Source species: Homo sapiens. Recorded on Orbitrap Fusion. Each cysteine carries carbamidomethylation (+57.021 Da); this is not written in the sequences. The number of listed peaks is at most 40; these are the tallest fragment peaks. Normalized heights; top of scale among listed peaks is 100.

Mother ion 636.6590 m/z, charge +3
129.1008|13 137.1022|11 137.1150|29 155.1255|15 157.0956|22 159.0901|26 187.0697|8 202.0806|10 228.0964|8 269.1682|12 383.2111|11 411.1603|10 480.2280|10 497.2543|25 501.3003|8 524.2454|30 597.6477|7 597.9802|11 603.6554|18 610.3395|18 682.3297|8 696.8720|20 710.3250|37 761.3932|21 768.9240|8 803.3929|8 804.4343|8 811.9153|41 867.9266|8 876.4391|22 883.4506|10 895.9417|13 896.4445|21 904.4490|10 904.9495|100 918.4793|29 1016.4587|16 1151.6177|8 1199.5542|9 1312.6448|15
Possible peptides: {"VGETETR(+10.01)LECLLNNNK(+8.01)": "high"}
Precursor error: +0.7 ppm | Share of listed intensity explained: 60% | Backbone bonds with an ion: 11 of 15 | Protein match: DDB1- and CUL4-associated factor 7 (DCAF7, P61962) | Position in protein: 100-115 | Residues the ladder does not order: T6-E9, C10-L11
Peak assignments: 155.1255 y1 +K(+8.01), 269.1682 y2 +N, 383.2111 y3 +N, 497.2543 y4 +N, 610.3395 y5 +L, 883.4506 y7 +CL, 696.8720 y11++, 761.3932 y12++ +E, 811.9153 y13++ +T, 876.4391 y14++ +E, 904.9495 y15++ +G, 157.0956 b2 +VG, 137.1150 y1-H2O, 480.2280 y4-NH3, 803.3929 y13-NH3++, 867.9266 y14-NH3++, 895.9417 y15-H2O++, 129.1008 a2, 187.0697 int. GE, 896.4445 y15-H2O++ isotope